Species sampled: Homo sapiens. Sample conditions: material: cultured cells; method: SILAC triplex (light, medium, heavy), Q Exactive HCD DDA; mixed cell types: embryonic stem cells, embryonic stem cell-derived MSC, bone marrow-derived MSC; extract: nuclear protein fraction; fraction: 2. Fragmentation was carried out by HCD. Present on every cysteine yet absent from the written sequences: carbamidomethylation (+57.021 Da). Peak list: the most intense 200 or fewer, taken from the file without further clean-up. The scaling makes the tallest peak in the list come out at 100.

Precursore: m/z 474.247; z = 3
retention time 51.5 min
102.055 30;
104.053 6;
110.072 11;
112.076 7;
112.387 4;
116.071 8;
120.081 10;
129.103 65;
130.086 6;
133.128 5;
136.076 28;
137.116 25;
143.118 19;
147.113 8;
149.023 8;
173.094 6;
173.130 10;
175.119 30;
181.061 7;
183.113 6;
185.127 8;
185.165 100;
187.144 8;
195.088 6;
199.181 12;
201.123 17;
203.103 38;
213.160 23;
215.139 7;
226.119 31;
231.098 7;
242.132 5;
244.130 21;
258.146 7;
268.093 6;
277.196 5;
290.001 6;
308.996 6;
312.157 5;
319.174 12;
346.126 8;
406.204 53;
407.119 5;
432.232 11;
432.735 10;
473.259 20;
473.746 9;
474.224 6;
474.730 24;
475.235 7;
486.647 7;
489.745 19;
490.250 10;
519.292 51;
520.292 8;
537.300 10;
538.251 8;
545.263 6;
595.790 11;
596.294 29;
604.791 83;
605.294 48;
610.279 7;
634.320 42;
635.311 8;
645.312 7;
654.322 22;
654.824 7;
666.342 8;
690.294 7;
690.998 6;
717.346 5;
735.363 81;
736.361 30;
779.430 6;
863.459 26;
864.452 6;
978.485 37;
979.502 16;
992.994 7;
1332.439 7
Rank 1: IVTEDKTDISSGR
Estimated confidence: very high, 99%
Modifications: none
Theoretical neutral mass: 1419.7205 Da
Intensity explained: 61%
Bonds covered: 10 of 12
Species: Homo sapiens
Precursor neutral mass: 1419.719 Da
Residues whose order the peaks leave open: T3-E4, S11-G12
Ions assigned: 102.055 = immonium E, 173.130 = int(VT-CO), 175.119 = y1+, 183.113 = int(VT-H2O), 185.165 = a2+, 201.123 = int(VT), 203.103 = int(TE-CO), 213.160 = b2+, 231.098 = int(TE), 244.130 = int(DK), 319.174 = y3+, 346.126 = int(TED), 406.204 = y4+, 432.232 = y8++, 432.735 = y8++ 13C, 489.745 = y9++, 490.250 = y9++ 13C, 519.292 = y5+, 520.292 = y5+ 13C, 545.263 = y10-H2O++, 595.790 = y11-H2O++, 604.791 = y11++, 605.294 = y11++ 13C, 634.320 = y6+, 654.322 = y12++, 654.824 = y12++ 13C, 717.346 = y7-H2O+, 735.363 = y7+, 736.361 = y7+ 13C, 863.459 = y8+, 978.485 = y9+